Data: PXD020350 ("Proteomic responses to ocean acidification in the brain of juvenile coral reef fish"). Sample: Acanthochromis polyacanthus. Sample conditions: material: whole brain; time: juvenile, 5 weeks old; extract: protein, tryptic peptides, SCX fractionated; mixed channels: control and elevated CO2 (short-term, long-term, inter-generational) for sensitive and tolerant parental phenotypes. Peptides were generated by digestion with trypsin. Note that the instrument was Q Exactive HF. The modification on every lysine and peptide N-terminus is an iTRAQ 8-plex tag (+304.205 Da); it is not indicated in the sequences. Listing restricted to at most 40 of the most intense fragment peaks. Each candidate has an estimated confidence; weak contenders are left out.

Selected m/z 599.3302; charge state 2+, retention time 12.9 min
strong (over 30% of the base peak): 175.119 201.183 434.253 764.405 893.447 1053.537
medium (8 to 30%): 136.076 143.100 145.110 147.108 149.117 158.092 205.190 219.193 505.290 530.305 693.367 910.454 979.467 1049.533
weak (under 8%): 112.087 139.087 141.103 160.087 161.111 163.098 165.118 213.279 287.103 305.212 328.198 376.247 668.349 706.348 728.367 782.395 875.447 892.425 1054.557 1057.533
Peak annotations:
175.119 y1
530.305 y5
693.367 y6
764.405 y7
434.253 b1
505.290 b2
668.349 b3
782.395 b4
910.454 b6
158.092 y1-17
328.198 y3-17
112.087 imm(R-17)
136.076 imm(Y)
305.212 intact tag
Top candidate: EAYNAGIR - high
PTMs: only the fixed ones | Calculated mass: 1196.6456 Da | Error: +0.2 ppm | Cleavages seen: 6 of 7 | Observed mass: 1196.646 Da | Stretches of unproven order: A5-G6